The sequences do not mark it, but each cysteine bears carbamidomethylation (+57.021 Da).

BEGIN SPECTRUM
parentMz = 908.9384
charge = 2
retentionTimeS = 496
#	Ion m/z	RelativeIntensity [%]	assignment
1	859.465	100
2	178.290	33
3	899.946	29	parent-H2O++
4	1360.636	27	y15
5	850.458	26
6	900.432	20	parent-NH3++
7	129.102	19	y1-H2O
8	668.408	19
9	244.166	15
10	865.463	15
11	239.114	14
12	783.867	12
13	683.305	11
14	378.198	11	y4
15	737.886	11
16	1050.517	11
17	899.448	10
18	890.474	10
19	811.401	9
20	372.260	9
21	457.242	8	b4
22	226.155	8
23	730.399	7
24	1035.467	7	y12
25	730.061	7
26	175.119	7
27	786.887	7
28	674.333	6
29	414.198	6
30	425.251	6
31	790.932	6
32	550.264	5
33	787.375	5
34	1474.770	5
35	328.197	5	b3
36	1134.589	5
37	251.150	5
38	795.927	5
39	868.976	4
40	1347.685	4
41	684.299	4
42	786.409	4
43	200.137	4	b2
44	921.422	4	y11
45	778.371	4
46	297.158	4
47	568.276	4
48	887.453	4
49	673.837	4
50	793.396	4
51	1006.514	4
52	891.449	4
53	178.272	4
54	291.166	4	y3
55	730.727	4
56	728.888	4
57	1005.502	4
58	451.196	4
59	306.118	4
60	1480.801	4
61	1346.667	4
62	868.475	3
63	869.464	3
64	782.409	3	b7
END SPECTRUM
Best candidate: AKQEPEVNGGSGDAVSSGK, 90%
Theoretical neutral mass: 1815.8599 Da | Matched intensity: 23% | Bonds covered: 7 of 18 | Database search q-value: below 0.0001 | Source protein: Nuclear autoantigenic sperm protein (Nasp, Q99MD9) | Species: Mus musculus | Measured neutral mass: 1815.862 Da

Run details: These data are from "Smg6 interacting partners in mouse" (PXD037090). Organism: Mus musculus. The sample: material: chromatoid body from testis; genotype: Smg6 germ-cell conditional knockout (Ngn3-Cre); extract: DDX4 immunoprecipitation (chromatoid body isolation). The enzyme used for digestion was trypsin. Note that the data were acquired on LTQ Orbitrap Elite with HCD fragmentation.